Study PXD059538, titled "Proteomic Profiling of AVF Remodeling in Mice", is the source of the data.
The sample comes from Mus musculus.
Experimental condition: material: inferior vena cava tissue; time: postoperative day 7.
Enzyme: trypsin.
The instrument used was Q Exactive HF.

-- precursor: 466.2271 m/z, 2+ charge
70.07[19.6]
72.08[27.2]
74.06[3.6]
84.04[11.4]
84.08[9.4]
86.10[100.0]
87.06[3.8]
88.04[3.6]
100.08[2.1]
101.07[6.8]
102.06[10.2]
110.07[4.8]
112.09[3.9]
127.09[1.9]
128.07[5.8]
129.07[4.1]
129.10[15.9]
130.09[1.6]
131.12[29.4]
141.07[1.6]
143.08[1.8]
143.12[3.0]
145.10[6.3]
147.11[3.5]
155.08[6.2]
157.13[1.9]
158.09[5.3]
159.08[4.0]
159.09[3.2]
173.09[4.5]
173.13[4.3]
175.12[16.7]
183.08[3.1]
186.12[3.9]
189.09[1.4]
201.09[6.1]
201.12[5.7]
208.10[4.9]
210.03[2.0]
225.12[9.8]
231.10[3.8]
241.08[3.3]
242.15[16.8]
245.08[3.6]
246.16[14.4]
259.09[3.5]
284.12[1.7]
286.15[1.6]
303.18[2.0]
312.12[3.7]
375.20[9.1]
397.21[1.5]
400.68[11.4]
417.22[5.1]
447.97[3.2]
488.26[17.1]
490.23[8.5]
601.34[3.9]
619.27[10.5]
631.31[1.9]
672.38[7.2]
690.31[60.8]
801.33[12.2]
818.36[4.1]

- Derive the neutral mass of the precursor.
  Applying (m/z − 1.00728) × 2 yields 930.440 Da.

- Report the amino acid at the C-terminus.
  Arginine, i.e. R.

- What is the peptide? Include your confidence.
  1. LQAEDEAR: 0.99

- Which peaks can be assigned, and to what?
  imm(E-18)	84.04
imm(L/I)	86.10
imm(D)	88.04
imm(Q)	101.07
imm(E)	102.06
imm(R-17)	112.09
y1-17	158.09
int. AE-28	173.09
y1	175.12
int. AE-18	183.08
int. AE	201.09
b2-17	225.12
b2	242.15
int. ED	245.08
y2	246.16
y3	375.20
y7-18^2	400.68
y4	490.23
y5	619.27
y6	690.31
y7-17	801.33
y7	818.36

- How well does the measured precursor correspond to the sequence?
  Compared with the calculated m/z (466.2276), the error amounts to -1.1 ppm.

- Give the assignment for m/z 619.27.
  m/z 619.27 = y5; the last 5 residues (EDEAR), charge 1+.